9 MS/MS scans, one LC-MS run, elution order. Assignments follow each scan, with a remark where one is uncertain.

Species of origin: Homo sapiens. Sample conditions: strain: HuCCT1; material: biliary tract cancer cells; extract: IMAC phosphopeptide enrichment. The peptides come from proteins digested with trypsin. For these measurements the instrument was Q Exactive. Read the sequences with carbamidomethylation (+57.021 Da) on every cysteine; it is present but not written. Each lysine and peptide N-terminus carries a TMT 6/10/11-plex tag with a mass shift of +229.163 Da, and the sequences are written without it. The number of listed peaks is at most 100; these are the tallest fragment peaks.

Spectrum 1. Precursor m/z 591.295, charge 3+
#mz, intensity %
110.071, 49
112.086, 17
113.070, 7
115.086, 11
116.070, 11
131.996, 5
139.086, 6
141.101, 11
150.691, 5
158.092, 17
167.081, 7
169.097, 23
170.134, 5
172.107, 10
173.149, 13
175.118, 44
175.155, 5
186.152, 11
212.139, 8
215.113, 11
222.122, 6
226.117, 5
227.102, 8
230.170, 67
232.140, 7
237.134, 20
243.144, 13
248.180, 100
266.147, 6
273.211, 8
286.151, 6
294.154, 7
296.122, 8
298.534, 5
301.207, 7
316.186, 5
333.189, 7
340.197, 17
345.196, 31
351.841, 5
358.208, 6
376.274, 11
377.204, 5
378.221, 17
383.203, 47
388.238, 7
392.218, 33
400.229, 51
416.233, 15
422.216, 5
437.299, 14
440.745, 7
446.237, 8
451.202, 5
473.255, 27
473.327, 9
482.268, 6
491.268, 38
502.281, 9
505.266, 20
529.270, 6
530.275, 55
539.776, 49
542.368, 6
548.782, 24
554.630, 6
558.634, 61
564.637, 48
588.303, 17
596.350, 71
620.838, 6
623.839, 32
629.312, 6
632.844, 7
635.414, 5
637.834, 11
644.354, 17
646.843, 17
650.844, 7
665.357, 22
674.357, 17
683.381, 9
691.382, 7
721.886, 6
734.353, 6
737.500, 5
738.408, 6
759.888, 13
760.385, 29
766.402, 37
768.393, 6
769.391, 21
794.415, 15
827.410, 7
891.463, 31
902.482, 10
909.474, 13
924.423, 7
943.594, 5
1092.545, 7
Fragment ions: 175.118 is y1; 232.140 is y2; 400.229 is y4; 596.350 is y6; 345.196 is b1; 416.233 is b2; 473.255 is b3; 530.275 is b4; 392.218 is b6^2+; 440.745 is b7^2+; 505.266 is b8^2+; 158.092 is y1-NH3; 215.113 is y2-NH3; 286.151 is y3-NH3; 383.203 is y4-NH3; 482.268 is y5-NH3; 333.189 is y7-H3PO4^2+; 794.415 is y8-H3PO4; 891.463 is y9-H3PO4; 446.237 is y9-H3PO4^2+; 665.357 is y14-H3PO4^2+; 766.402 is b6-NH3; 539.776 is b9-H3PO4^2+; 588.303 is b10-H3PO4^2+; 637.834 is b11-H3PO4^2+; 721.886 is b13-H3PO4^2+; 388.238 is a2; 502.281 is a4; 558.634 is prec-H3PO4^3+; 141.101 is int. PA-CO; 169.097 is int. PA; 226.117 is int. PAG; 227.102 is int. PE; 112.086 is R-NH3 immonium; 230.170 is intact tag
Top candidate: DAGGPRPES(+79.97)PVPAGR 99%

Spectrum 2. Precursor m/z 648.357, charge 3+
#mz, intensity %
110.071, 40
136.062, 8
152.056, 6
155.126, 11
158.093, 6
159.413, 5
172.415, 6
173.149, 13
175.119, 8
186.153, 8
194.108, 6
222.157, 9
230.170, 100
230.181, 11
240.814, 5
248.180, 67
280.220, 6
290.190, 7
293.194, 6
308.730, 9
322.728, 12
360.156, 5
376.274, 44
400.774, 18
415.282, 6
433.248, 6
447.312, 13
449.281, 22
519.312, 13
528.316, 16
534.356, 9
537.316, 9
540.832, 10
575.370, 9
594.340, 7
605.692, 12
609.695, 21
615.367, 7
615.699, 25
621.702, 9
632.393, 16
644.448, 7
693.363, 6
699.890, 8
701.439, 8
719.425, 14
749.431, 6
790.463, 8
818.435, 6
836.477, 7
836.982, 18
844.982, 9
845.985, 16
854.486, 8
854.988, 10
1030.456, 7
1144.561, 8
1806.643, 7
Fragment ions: 376.274 is y1; 447.312 is y2; 575.370 is y3; 632.393 is y4; 719.425 is y5; 790.463 is y6; 644.448 is b2; 322.728 is b2^2+; 615.367 is y4-NH3; 449.281 is b5-H3PO4^2+; 528.316 is b7-H3PO4^2+; 699.890 is b11-H3PO4^2+; 615.699 is prec-H3PO4^3+; 230.170 is intact tag
Top candidate: KGPSS(+79.97)TGASGQAK 60% / KGPS(+79.97)STGASGQAK 35%
The site of the modification is ambiguous.

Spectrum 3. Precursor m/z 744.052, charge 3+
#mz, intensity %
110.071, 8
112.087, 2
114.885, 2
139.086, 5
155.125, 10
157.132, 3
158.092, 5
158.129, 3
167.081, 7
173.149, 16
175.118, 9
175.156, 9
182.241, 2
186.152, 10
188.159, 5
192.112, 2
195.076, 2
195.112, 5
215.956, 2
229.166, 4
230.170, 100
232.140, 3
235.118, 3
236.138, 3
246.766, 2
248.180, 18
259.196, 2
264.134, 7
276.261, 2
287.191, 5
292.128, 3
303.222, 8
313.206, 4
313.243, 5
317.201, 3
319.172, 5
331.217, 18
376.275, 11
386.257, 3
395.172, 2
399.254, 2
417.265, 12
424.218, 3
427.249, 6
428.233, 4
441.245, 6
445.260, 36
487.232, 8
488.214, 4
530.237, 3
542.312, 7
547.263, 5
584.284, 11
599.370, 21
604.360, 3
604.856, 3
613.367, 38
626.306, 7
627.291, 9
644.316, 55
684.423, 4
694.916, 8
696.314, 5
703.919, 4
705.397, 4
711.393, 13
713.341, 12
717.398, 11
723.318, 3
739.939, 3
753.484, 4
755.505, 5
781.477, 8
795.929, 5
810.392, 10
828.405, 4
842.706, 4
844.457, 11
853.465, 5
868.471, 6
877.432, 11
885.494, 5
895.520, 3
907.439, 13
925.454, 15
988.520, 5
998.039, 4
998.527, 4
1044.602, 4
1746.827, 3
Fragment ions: 175.118 is y1; 232.140 is y2; 319.172 is y3; 547.263 is y5; 644.316 is y6; 331.217 is b1; 445.260 is b2; 542.312 is b3; 868.471 is b6; 613.367 is b7^2+; 158.092 is y1-NH3; 530.237 is y5-NH3; 626.306 is y6-H2O; 627.291 is y6-NH3; 713.341 is y7-H3PO4; 810.392 is y8-H3PO4; 907.439 is y9-H3PO4; 795.929 is y13-H3PO4^2+; 844.457 is y14-H3PO4^2+; 427.249 is b2-H2O; 428.233 is b2-NH3; 604.360 is b7-H2O^2+; 604.856 is b7-NH3^2+; 303.222 is a1; 417.265 is a2; 711.393 is prec-H3PO4^3+; 195.112 is int. PP; 424.218 is int. PPTQ; 684.423 is int. PTQK; 781.477 is int. PPTQK; 112.087 is R-NH3 immonium; 230.170 is intact tag
Top candidate: TNPPTQKPPS(+79.97)PPMSGR 98%

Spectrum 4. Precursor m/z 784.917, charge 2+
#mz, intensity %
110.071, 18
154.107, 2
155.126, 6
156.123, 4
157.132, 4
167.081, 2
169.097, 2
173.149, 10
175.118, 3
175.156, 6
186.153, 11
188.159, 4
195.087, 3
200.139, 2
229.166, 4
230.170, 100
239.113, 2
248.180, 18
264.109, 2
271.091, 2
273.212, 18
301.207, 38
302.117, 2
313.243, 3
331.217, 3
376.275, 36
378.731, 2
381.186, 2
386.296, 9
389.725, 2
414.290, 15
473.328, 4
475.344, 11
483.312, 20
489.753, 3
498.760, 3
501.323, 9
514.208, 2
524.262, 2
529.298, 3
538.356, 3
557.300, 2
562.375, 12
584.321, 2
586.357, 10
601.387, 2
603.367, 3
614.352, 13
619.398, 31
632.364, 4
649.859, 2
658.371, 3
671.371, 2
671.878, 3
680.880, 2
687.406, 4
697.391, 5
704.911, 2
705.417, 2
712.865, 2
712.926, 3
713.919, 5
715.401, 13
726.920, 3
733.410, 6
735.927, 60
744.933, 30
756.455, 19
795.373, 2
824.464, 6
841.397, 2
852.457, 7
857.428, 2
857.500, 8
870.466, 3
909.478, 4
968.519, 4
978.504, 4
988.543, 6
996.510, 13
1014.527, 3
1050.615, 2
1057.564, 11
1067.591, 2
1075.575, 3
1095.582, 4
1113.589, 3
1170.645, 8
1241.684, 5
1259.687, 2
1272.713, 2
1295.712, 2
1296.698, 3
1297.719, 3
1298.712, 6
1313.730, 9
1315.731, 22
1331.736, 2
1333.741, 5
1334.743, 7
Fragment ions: 376.275 is y1; 475.344 is y2; 562.375 is y3; 619.398 is y4; 756.455 is y5; 378.731 is y5^2+; 857.500 is y6; 988.543 is y7; 301.207 is b1; 414.290 is b2; 601.387 is y4-H2O; 1057.564 is y8-H3PO4; 1170.645 is y9-H3PO4; 483.312 is b3-H3PO4; 614.352 is b4-H3PO4; 715.401 is b5-H3PO4; 795.373 is b5-H2O; 852.457 is b6-H3PO4; 909.478 is b7-H3PO4; 996.510 is b8-H3PO4; 498.760 is b8-H3PO4^2+; 1095.582 is b9-H3PO4; 273.212 is a1; 386.296 is a2; 735.927 is prec-H3PO4^2+; 195.087 is int. HG; 239.113 is int. TH; 381.186 is int. HGSV; 110.071 is H immonium; 230.170 is intact tag
Top candidate: ALS(+79.97)MTHGSVK 98%

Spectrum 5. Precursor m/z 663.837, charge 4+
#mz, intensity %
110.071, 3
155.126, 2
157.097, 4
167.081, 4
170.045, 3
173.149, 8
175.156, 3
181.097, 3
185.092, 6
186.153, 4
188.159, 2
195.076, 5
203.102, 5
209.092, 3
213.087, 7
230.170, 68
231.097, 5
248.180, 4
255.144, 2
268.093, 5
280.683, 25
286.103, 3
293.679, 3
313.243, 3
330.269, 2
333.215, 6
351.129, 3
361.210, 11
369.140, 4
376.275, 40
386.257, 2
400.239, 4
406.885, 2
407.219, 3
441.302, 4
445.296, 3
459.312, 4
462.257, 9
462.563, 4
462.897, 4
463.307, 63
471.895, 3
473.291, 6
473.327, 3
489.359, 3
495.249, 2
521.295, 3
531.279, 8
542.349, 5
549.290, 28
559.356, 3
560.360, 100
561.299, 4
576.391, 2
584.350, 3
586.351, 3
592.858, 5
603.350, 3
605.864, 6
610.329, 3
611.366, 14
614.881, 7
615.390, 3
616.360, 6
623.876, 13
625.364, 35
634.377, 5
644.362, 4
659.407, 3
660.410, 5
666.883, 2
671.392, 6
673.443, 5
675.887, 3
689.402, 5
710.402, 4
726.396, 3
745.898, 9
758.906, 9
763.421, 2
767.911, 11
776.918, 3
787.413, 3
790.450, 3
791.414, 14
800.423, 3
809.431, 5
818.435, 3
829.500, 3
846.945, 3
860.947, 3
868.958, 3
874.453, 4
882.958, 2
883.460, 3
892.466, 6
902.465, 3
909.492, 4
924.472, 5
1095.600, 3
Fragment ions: 376.275 is y1; 463.307 is y2; 560.360 is y3; 280.683 is y3^2+; 689.402 is y4; 790.450 is y5; 361.210 is b1; 462.257 is b2; 549.290 is b3; 791.414 is b5; 892.466 is b6; 625.364 is b7^2+; 675.887 is b8^2+; 445.296 is y2-H2O; 542.349 is y3-H2O; 671.392 is y4-H2O; 902.465 is y6-NH3; 531.279 is b3-H2O; 644.362 is b4-H2O; 874.453 is b6-H2O; 616.360 is b7-H2O^2+; 666.883 is b8-H2O^2+; 710.402 is b9-H3PO4^2+; 767.911 is b10-H3PO4^2+; 818.435 is b11-H3PO4^2+; 882.958 is b12-H3PO4^2+; 333.215 is a1; 521.295 is a3; 763.421 is a5; 157.097 is int. PS-CO; 167.081 is int. PS-H2O; 185.092 is int. PS; 203.102 is int. ET-CO; 213.087 is int. ET-H2O; 231.097 is int. ET; 441.302 is int. TK-H2O; 459.312 is int. TK; 230.170 is intact tag; 883.460 is b12-H3PO4^2+ M+1
Top candidate: MTSLETKTS(+79.97)DTETEPSK 50% / MTSLETKT(+79.97)SDTETEPSK 40% / MTSLETKTSDT(+79.97)ETEPSK 5%
The site of the modification is ambiguous.

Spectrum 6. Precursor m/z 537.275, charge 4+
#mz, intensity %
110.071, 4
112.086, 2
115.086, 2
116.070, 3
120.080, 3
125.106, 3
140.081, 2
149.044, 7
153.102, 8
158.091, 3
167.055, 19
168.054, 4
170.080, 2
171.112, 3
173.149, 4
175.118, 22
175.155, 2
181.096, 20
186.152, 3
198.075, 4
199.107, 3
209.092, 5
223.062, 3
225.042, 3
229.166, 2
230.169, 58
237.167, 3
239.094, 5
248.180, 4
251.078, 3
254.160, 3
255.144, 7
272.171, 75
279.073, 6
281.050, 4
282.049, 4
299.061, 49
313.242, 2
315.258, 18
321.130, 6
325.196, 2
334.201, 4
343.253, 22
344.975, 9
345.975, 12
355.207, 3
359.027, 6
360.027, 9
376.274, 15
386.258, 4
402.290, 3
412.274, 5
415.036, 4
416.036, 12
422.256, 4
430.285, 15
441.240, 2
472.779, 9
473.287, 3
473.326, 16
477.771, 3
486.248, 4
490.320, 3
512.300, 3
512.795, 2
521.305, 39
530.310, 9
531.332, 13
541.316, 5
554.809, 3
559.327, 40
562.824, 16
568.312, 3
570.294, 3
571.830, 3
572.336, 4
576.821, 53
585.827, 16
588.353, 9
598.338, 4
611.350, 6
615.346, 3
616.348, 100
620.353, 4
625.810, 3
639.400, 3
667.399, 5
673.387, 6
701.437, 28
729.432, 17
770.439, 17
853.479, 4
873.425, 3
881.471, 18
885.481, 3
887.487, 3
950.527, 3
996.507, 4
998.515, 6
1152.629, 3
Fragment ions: 175.118 is y1; 272.171 is y2; 570.294 is y7^2+; 343.253 is b1; 430.285 is b2; 559.327 is b3; 616.348 is b4; 729.432 is b5; 158.091 is y1-NH3; 254.160 is y2-H2O; 255.144 is y2-NH3; 355.207 is y3-H3PO4; 486.248 is y4-H3PO4; 422.256 is y5-H3PO4^2+; 472.779 is y6-H3PO4^2+; 521.305 is y7-H3PO4^2+; 412.274 is b2-H2O; 541.316 is b3-H2O; 598.338 is b4-H2O; 315.258 is a1; 402.290 is a2; 531.332 is a3; 588.353 is a4; 701.437 is a5; 171.112 is int. GL; 181.096 is int. PT-H2O; 199.107 is int. PT; 251.078 is int. PT(+79.97)-CO; 279.073 is int. PT(+79.97); 112.086 is R-NH3 immonium; 230.169 is intact tag
Top candidate: ISEGLPT(+79.97)PTKMT(+79.97)PR 99%

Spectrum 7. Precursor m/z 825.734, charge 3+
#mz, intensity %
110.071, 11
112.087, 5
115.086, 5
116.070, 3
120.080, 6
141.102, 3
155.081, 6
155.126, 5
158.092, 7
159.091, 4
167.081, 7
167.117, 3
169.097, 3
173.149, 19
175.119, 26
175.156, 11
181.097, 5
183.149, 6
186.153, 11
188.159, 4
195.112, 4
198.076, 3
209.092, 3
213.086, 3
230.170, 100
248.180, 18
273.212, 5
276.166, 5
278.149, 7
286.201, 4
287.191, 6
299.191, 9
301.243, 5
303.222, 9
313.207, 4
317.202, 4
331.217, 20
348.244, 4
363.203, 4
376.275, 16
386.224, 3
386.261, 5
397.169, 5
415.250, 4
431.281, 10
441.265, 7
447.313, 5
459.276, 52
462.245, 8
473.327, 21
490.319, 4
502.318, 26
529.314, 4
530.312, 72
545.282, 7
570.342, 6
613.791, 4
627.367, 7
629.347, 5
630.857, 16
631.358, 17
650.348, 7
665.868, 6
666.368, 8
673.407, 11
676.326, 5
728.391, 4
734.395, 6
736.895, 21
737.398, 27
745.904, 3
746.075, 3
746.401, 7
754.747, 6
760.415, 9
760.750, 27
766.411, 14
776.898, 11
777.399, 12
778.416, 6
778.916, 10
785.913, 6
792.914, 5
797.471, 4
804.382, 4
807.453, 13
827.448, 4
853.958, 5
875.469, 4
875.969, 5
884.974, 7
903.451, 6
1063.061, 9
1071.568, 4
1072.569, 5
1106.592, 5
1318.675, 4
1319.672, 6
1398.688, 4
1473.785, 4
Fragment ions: 175.119 is y1; 276.166 is y2; 462.245 is y3; 331.217 is b1; 459.276 is b2; 530.312 is b3; 627.367 is b4; 158.092 is y1-NH3; 545.282 is y4-H3PO4; 676.326 is y5-H3PO4; 804.382 is y6-H3PO4; 903.451 is y7-H3PO4; 630.857 is y8-H3PO4^2+; 736.895 is y10-H3PO4^2+; 441.265 is b2-H2O; 807.453 is b6-H3PO4; 778.416 is b10-H2O^2+; 778.916 is b10-NH3^2+; 303.222 is a1; 431.281 is a2; 502.318 is a3; 570.342 is int. PDK; 797.471 is int. PDKVQ; 112.087 is R-NH3 immonium; 159.091 is W immonium; 230.170 is intact tag; 631.358 is y8-H3PO4^2+ M+1; 737.398 is y10-H3PO4^2+ M+1
Top candidate: TQAPPT(+79.97)PDKVQMT(+79.97)WTR 99%

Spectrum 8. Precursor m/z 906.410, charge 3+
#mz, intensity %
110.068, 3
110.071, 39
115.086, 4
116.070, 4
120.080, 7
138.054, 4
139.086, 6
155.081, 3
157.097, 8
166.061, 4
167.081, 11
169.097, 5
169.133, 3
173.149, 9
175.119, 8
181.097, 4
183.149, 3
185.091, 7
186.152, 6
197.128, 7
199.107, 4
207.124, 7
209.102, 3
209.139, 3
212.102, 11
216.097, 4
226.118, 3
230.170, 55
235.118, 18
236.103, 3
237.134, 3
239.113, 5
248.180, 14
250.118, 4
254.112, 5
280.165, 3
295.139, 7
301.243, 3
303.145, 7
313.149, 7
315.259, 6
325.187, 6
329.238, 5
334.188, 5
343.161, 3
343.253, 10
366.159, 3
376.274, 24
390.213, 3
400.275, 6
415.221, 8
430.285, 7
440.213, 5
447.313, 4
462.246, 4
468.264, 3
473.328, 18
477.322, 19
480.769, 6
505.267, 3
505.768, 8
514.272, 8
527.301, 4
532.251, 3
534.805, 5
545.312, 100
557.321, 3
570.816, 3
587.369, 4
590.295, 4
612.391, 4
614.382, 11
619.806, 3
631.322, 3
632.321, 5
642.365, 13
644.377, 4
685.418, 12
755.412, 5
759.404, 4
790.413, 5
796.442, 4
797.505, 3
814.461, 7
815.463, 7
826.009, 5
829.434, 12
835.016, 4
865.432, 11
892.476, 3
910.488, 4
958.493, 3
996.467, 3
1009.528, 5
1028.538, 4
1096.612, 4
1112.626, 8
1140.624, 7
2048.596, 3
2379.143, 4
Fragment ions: 303.145 is y2; 532.251 is y4; 631.322 is y5; 865.432 is y7; 996.467 is y8; 343.253 is b1; 430.285 is b2; 545.312 is b3; 642.365 is b4; 527.301 is b3-H2O; 315.259 is a1; 295.139 is int. PSQ-H2O; 313.149 is int. PSQ; 334.188 is int. PHV; 366.159 is int. MPH; 462.246 is int. PHVQ; 110.071 is H immonium; 120.080 is F immonium; 230.170 is intact tag
Top candidate: LSDPPTS(+79.97)PSSPSQMMPHVQTHF 40% / LSDPPTSPSS(+79.97)PSQMMPHVQTHF 20% / LSDPPT(+79.97)SPSSPSQMMPHVQTHF 10% / LSDPPTSPSSPS(+79.97)QMMPHVQTHF 10% / something else 20%
The site of the modification is ambiguous.

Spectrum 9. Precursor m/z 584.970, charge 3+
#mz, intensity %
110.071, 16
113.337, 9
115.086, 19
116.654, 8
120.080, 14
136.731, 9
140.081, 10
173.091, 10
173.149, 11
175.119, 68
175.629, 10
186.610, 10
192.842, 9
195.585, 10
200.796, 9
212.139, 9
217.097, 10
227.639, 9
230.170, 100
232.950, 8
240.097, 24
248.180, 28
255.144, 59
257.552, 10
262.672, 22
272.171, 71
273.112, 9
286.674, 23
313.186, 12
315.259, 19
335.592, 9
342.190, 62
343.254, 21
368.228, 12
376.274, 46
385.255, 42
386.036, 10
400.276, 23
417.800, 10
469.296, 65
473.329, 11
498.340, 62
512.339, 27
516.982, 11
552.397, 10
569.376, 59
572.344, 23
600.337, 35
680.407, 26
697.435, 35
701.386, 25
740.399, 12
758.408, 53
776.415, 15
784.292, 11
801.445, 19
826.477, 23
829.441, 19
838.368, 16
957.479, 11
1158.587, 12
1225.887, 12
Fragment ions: 175.119 is y1; 272.171 is y2; 385.255 is y3; 498.340 is y4; 569.376 is y5; 697.435 is y6; 826.477 is y7; 343.254 is b1; 400.276 is b2; 255.144 is y2-NH3; 368.228 is y3-NH3; 680.407 is y6-NH3; 469.296 is b3-H3PO4; 600.337 is b4-H3PO4; 701.386 is b5-H3PO4; 758.408 is b6-H3PO4; 838.368 is b6-H2O; 829.441 is b7-H3PO4; 315.259 is a1; 313.186 is int. QAL; 230.170 is intact tag
Top candidate: IGS(+79.97)MTGAEQALLPR 95%